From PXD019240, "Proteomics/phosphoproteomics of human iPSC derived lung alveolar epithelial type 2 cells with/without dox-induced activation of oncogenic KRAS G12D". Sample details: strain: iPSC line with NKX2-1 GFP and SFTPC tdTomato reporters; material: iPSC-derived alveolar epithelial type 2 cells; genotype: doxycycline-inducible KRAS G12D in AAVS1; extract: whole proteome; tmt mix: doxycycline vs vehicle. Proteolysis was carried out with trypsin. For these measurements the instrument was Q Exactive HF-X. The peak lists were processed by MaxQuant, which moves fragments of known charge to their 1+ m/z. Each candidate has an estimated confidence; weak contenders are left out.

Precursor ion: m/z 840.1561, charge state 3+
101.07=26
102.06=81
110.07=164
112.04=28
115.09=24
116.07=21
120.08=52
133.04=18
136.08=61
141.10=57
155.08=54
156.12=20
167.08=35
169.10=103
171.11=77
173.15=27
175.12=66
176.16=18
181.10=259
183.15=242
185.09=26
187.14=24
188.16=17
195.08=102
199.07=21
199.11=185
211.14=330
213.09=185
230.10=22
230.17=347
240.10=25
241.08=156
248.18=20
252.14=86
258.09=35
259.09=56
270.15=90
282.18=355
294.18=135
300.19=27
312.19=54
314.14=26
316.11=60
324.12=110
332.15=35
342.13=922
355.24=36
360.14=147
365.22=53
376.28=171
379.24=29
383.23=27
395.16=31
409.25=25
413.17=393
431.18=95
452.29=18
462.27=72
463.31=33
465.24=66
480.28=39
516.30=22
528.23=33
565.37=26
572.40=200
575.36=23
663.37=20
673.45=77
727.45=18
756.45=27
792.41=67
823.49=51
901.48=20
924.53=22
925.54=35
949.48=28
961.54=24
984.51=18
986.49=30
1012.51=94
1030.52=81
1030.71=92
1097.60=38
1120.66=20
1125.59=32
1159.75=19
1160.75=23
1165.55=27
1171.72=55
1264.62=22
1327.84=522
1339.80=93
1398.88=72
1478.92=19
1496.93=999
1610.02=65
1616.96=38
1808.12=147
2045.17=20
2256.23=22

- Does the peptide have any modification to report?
  Yes. Reportable: acetylation on the N-terminus, a TMT 6/10/11-plex tag on K16 and a TMT 6/10/11-plex tag on K20.

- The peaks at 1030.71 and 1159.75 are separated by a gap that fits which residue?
  The observed gap, 129.04, agrees with the residue mass of glutamate (E), 129.04.

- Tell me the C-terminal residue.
  K = lysine.

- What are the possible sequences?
  [Acetyl]-SETAPLAPTIPAPAEK[TMT6plex]TPVK[TMT6plex], 0.99

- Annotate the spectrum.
  342.13 is b3-H2O, 1327.84 is y8, 413.17 is b4-H2O, 282.18 is internal APL, 230.17 is cleaved tag, 572.40 is y3, 376.28 is y1, 241.08 is b2-H2O, 360.14 is b3, 294.18 is internal PTI-H2O, 431.18 is b4, 1030.71 is y5, 270.15 is internal TAP, 252.14 is internal TAP-H2O, 102.06 is a1, 673.45 is y4, 1398.88 is y9, 259.09 is b2, 312.19 is internal PTI, 823.49 is internal PAPAEK[TMT6plex], 480.28 is internal PLAPT, 332.15 is a3, 528.23 is b5, 379.24 is internal PLAP, 756.45 is internal PAEK[TMT6plex]T, 383.23 is internal TAPL, 409.25 is internal PTIP, 1160.75 is y6 M+1, 1159.75 is y6

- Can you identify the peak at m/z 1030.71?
  The signal at m/z 1030.71 is annotated y5: the last 5 residues (KTPVK), charge 1+.

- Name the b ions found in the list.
  b2, b3, b4 and b5.